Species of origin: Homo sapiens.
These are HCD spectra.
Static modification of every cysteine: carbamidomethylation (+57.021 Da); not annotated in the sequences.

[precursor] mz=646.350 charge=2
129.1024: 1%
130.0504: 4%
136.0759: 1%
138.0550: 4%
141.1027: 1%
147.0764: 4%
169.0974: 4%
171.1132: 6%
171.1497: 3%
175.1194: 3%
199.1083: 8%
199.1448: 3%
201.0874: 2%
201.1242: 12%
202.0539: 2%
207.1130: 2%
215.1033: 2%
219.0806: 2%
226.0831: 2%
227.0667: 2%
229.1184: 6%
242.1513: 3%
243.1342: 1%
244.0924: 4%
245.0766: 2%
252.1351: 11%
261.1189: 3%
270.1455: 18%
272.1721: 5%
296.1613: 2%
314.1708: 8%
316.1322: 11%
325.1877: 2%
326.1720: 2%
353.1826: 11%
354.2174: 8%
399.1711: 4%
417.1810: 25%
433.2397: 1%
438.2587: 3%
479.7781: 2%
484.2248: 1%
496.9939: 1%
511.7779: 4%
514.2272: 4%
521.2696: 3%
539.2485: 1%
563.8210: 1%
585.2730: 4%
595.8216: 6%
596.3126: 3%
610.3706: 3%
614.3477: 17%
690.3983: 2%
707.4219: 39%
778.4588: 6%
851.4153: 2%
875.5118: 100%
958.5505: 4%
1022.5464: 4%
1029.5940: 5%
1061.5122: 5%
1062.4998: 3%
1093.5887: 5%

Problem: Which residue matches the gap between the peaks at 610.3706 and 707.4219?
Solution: Observed 97.0513, residue mass 97.0528, matched to proline (P).

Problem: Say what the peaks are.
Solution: y1 +R (175.1194) | y2 +P (272.1721) | y5 +PLQ (610.3706) | y6 +P (707.4219) | y6^2 (354.2174) | y7 +A (778.4588) | y8 +P (875.5118) | y8^2 (438.2587) | y9 +M[Oxidation] (1022.5464) | y9^2 (511.7779) | y10 +A (1093.5887) | y11^2 +P (595.8216) | b2 +TP (199.1083) | b3 +A (270.1455) | b4 +M[Oxidation] (417.1810) | b6 +PA (585.2730) | y6-17 (690.3983) | y9-64 (958.5505) | y9-64^2 (479.7781) | y11-64^2 (563.8210) | b3-18 (252.1351) | b4-64 (353.1826) | b4-18 (399.1711) | b6-64 (521.2696) | a2 (171.1132) | a3 (242.1513) | p-64^2 (614.3477) | internal PA-28 (141.1027) | internal PA (169.0974) | internal AM[Oxidation] (219.0806) | internal PAM[Oxidation] (316.1322) | internal PAM[Oxidation]PA (484.2248)

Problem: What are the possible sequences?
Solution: TPAM[Oxidation]PAPPLQPR
Confidence: almost certain, 99%
Next best: n/a

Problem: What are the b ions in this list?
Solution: b2, b3, b4 and b6.

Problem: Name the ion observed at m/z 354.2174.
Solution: Ion: y6^2. m/z: 354.2174. Corresponds to the last 6 residues (PPLQPR), charge 2+.

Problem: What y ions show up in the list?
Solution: y1, y2, y5, y6, y7, y8, y9, y10 and y11.

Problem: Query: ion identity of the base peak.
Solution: You are looking at y8 at m/z 875.5118, which corresponds to the last 8 residues (PAPPLQPR), charge 1+.